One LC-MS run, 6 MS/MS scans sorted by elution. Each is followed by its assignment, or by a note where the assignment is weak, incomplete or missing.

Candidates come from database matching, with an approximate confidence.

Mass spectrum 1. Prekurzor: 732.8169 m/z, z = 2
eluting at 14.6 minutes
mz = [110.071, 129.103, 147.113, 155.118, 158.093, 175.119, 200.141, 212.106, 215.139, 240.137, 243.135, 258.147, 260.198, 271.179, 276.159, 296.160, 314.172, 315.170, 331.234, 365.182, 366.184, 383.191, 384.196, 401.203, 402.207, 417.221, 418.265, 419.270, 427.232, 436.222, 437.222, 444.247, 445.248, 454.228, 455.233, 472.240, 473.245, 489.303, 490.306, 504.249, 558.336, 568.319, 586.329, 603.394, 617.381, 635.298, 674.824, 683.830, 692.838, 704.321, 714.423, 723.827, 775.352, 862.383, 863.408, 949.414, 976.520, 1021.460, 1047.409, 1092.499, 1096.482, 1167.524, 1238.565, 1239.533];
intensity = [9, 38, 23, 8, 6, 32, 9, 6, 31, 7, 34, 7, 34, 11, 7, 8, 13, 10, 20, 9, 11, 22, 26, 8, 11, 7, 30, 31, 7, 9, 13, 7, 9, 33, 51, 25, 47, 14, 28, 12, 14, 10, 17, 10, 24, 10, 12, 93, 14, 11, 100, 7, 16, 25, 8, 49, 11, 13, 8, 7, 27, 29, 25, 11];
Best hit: KAAFSSAS[+79.9663]MSGGAGR
P(correct): 95%
Competing matches: none in contention
PTMs: phosphorylation on S8
Taxon: Bos taurus
Annotated peaks: [(158.093, "y1-NH3"), (175.119, "y1"), (200.141, "b2"), (271.179, "b3"), (417.221, "y5"), (504.249, "y6"), (635.298, "y7"), (683.830, "prec-H3PO4 2+"), (704.321, "y8-H3PO4"), (723.827, "prec-H2O 2+"), (775.352, "y9-H3PO4"), (862.383, "y10-H3PO4"), (863.408, "b9-H3PO4"), (949.414, "y11-H3PO4"), (1047.409, "y11"), (1096.482, "y12-H3PO4"), (1167.524, "y13-H3PO4"), (1238.565, "y14-H3PO4")]

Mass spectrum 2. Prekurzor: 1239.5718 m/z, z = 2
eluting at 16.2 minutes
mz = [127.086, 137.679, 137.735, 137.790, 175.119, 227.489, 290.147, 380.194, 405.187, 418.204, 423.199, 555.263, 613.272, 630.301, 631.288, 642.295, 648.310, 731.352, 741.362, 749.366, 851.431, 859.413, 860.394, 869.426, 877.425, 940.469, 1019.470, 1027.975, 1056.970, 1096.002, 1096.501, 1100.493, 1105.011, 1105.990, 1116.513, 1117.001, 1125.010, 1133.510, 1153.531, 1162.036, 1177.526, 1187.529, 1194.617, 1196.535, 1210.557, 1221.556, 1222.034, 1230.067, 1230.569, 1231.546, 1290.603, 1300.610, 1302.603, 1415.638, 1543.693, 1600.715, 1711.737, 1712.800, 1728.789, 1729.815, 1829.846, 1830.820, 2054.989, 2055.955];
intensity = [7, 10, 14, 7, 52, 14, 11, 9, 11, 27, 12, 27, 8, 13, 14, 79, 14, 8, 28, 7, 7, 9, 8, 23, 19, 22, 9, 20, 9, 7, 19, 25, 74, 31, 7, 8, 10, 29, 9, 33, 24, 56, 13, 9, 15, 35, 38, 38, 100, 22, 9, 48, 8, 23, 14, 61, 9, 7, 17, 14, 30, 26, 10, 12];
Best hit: GPGGPGPQTQGQDISC[+57.0215]AQVSHQDR isolated at M+1
P(correct): 99%
Competing matches: none in contention
PTMs: carbamidomethylation on C16
Taxon: Bos taurus
Annotated peaks: [(127.086, "a2"), (175.119, "y1"), (290.147, "y2"), (380.194, "int. PGPQ"), (405.187, "b6-H2O"), (418.204, "y3"), (423.199, "b6"), (555.263, "y4"), (630.301, "b8-H2O"), (631.288, "b8-NH3"), (642.295, "y5"), (648.310, "b8"), (731.352, "b9-H2O"), (741.362, "y6"), (749.366, "b9"), (859.413, "b10-H2O"), (860.394, "b10-NH3"), (869.426, "y7"), (877.425, "b10"), (940.469, "y8"), (1019.470, "y18-NH3 2+"), (1027.975, "y18 2+"), (1096.002, "y20-H2O 2+"), (1096.501, "y20-NH3 2+"), (1100.493, "y9"), (1105.011, "y20 2+"), (1125.010, "y21-NH3 2+"), (1133.510, "y21 2+"), (1153.531, "y22-NH3 2+"), (1162.036, "y22 2+"), (1177.526, "b13"), (1187.529, "y10"), (1210.557, "y23 2+"), (1230.067, "prec-H2O 2+"), (1230.569, "prec-NH3 2+"), (1290.603, "b14"), (1300.610, "y11"), (1415.638, "y12"), (1543.693, "y13"), (1600.715, "y14"), (1711.737, "y15-NH3"), (1728.789, "y15"), (1829.846, "y16")]

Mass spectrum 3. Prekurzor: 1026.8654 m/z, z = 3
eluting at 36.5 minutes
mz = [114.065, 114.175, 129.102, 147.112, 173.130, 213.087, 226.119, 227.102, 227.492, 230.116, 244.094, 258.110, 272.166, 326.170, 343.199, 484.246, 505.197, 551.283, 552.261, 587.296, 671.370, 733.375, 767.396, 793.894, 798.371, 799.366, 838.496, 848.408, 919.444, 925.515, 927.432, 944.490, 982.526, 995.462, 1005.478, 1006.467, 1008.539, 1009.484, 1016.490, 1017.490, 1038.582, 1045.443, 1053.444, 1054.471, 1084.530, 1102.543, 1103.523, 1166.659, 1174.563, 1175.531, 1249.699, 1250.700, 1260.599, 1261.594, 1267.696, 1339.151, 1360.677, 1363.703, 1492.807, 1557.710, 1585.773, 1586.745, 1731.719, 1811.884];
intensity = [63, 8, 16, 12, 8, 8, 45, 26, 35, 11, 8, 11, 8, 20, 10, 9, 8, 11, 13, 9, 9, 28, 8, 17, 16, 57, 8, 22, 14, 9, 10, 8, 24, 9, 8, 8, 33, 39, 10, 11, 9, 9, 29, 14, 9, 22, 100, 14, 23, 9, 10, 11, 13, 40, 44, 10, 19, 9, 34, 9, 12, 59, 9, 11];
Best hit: GGKPGLTVAGSIQTPQPEVSAPSAN[+0.9840]TEGLEGK
P(correct): 90%
Competing matches: none in contention
PTMs: deamidation on N25
Taxon: Bos taurus
Annotated peaks: [(129.102, "y1-H2O"), (147.112, "y1"), (226.119, "b3-NH3"), (227.102, "int. PE"), (230.116, "int. QT"), (326.170, "int. PEV"), (343.199, "int. IQT"), (551.283, "int. PQPEV"), (552.261, "y11 2+"), (733.375, "y7"), (793.894, "y16 2+"), (848.408, "y8"), (919.444, "y9"), (925.515, "b11"), (944.490, "b20-NH3 2+"), (1006.467, "y10"), (1038.582, "b12"), (1103.523, "y11"), (1166.659, "b13"), (1174.563, "y12"), (1249.699, "b14-H2O"), (1250.700, "b14-H2O M+1"), (1261.594, "y13"), (1267.696, "b14"), (1360.677, "y14"), (1492.807, "b16"), (1586.745, "y16"), (1811.884, "y18")]

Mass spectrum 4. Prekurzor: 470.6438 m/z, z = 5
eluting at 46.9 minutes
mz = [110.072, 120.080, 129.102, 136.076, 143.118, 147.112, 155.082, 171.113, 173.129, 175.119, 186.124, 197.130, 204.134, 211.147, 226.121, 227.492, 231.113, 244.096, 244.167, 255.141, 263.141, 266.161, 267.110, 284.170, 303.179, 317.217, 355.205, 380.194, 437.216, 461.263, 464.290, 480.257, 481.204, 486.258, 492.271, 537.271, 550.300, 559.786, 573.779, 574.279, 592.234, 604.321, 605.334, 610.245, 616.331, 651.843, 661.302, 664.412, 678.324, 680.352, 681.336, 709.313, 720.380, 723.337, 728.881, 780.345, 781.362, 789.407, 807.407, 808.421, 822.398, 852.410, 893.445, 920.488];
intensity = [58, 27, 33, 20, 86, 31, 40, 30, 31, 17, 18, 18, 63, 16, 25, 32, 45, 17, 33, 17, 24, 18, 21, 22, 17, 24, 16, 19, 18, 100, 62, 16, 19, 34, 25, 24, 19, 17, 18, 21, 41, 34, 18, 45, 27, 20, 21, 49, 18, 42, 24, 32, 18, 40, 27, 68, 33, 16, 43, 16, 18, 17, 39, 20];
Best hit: AVEHLDDLPGALSE[-18.0106]LSDLHAHK
P(correct): 50%
Competing matches: AVEHLDDLPGALS[-18.0106]ELSDLHAHK 35%
The site of the modification is ambiguous.
Annotated peaks, assuming the first: [(110.072, "imm. H"), (129.102, "y1-H2O"), (143.118, "a2"), (147.112, "y1"), (171.113, "b2"), (226.121, "int. PGA"), (266.161, "y2-H2O"), (284.170, "y2"), (303.179, "y5 2+"), (355.205, "y3"), (380.194, "int. EHL"), (437.216, "b4"), (481.204, "int. HLDD"), (486.258, "y14 3+"), (492.271, "y4"), (550.300, "b5"), (559.786, "b11 2+"), (616.331, "b12 2+"), (651.843, "y12 2+"), (680.352, "y13 2+"), (720.380, "y6"), (728.881, "y14 2+"), (780.345, "b7"), (789.407, "y7-H2O"), (807.407, "y7"), (893.445, "b8"), (920.488, "y8")]

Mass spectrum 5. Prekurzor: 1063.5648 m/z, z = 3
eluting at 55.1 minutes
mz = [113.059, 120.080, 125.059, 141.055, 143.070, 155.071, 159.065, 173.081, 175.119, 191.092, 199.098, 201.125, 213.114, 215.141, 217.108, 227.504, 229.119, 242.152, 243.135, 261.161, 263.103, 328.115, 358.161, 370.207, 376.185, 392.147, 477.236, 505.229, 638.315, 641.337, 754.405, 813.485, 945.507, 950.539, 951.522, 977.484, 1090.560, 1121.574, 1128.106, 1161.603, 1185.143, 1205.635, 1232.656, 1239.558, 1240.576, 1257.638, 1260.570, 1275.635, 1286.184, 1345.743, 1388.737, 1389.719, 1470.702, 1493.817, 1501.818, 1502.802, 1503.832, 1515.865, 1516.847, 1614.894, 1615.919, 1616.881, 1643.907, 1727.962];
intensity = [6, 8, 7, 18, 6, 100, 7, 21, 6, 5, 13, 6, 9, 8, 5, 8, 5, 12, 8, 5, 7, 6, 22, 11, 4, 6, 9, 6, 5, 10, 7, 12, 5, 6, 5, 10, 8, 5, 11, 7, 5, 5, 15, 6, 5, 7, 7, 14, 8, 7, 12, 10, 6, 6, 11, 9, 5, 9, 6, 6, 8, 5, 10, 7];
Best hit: IEDFLSDLPDDTVLLLLNAIHFQGFWR isolated at M+1
P(correct): 99%
Competing matches: none in contention
PTMs: none
Taxon: Bos taurus
Annotated peaks: [(120.080, "imm. F"), (175.119, "y1"), (215.141, "a2"), (243.135, "b2"), (328.115, "int. PDD"), (358.161, "b3"), (376.185, "int. DFL"), (392.147, "int. EDF"), (477.236, "a4"), (505.229, "b4"), (638.315, "y10 2+"), (977.484, "y7"), (1090.560, "y8"), (1128.106, "y19 2+"), (1161.603, "y9"), (1260.570, "b11"), (1275.635, "y10"), (1388.737, "y11"), (1501.818, "y12"), (1614.894, "y13"), (1727.962, "y14")]

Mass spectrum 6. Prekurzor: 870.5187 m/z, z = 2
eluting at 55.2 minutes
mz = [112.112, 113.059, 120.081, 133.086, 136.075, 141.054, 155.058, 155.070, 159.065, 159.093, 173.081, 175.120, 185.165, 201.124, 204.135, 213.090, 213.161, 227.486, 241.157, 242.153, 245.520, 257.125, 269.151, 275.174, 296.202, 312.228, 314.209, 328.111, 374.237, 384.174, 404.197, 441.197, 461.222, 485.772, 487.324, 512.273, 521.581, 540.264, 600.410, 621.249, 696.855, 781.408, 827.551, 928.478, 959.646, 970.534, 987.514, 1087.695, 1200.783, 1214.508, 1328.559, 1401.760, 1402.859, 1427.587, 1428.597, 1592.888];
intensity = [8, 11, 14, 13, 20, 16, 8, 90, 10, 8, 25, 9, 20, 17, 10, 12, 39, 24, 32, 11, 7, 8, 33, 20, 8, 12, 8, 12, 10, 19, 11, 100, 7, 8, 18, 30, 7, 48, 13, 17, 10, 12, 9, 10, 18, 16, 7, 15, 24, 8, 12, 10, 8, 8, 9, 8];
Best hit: [+26.0157]-IEDGVLQFLVLLVAGK
P(correct): 90%
Competing matches: none in contention
PTMs: an acetaldehyde adduct on the N-terminus
Taxon: Bos taurus
Annotated peaks: [(112.112, "a1"), (120.081, "imm. F"), (185.165, "int. VL-CO"), (204.135, "y2"), (213.161, "int. VL"), (241.157, "a2"), (269.151, "b2"), (275.174, "y3"), (374.237, "y4"), (384.174, "b3"), (441.197, "b4"), (487.324, "y5"), (512.273, "a5"), (540.264, "b5"), (600.410, "y6"), (781.408, "b7"), (928.478, "b8"), (959.646, "y9"), (1087.695, "y10"), (1200.783, "y11")]

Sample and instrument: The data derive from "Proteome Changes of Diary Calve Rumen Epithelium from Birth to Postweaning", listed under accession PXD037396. The sample comes from Bos taurus. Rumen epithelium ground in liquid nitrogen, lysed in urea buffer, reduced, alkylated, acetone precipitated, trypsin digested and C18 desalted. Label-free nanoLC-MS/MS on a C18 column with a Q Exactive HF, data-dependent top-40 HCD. The proteins were cleaved with trypsin. Instrument = Q Exactive HF; fragmentation = HCD.